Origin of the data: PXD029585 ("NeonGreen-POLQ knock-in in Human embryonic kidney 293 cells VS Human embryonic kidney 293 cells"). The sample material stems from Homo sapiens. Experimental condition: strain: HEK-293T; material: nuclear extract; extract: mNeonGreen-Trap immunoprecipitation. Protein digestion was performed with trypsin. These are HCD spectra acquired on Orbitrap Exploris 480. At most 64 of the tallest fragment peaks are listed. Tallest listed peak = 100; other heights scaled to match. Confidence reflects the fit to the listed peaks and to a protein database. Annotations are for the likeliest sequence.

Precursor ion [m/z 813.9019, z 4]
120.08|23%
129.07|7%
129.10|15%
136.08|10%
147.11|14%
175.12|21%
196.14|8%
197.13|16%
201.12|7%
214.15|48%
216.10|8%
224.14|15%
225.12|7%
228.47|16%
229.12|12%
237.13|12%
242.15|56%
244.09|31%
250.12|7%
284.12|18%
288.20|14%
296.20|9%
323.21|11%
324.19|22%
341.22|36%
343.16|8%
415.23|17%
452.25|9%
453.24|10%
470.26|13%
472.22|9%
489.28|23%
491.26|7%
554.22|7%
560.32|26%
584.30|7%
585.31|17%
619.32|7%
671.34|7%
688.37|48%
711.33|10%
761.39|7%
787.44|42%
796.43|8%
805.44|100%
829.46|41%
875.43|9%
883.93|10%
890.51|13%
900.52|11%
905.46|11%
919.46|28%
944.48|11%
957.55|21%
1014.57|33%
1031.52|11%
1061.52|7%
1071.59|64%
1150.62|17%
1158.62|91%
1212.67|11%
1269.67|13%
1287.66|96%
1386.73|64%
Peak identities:
ion	m/z
y1	147.11
y2	250.12
y4	491.26
y5	619.32
y7	829.46
y7++	415.23
y8	944.48
y9	1031.52
b13++	761.39
b16++	883.93
b17++	919.46
y1-H2O	129.10
b16-NH3++	875.43
Plausible peptides:
1. MAQDLKDIIEHLNTSGAPADTSDPLQQICK	highly likely, 90%
Chemical formula: C137H226N38O49S2
Share of listed intensity explained: 13%
Taxon: Homo sapiens